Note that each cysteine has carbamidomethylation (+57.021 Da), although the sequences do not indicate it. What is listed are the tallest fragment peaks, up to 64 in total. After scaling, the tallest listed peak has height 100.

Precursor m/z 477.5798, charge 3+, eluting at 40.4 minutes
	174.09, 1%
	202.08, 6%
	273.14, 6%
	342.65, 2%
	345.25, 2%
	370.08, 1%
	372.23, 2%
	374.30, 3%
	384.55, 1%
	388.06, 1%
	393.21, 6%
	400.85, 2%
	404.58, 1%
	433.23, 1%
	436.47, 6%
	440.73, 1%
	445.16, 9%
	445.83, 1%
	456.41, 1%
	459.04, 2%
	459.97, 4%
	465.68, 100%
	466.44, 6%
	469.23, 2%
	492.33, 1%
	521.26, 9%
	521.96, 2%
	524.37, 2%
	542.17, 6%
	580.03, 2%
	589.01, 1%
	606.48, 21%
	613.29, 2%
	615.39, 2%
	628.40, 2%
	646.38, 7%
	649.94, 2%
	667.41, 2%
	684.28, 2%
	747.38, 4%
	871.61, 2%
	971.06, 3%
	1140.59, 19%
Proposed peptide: NSAVAVAATN(deam)GELGR, 95%
Modifications: deamidation on N10
Elemental formula: C58H99N19O23
Precursor mass error: +1.0 ppm
Explained intensity: 43%
Bonds covered: 7 of 14
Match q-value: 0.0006
Taxon: Nephila pilipes
Fragment ions:
202.08	b2
273.14	b3
372.23	b4
374.30	y7++
393.21	b9++
436.47	y9-H2O++
445.16	y9++
521.26	y11-H2O++
542.17	b6
580.03	y12++
606.48	y13-H2O++
613.29	b7
615.39	y13++
646.38	y6
747.38	y7
1140.59	y12-H2O

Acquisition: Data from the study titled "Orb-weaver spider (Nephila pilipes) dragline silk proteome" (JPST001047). Organism: Nephila pilipes. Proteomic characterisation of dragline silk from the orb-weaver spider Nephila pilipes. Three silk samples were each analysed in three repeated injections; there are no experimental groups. The sample: material: dragline silk. The protease used was trypsin. The instrument was LTQ Orbitrap. Fragment masses are of low resolution, good to about 0.5 m/z.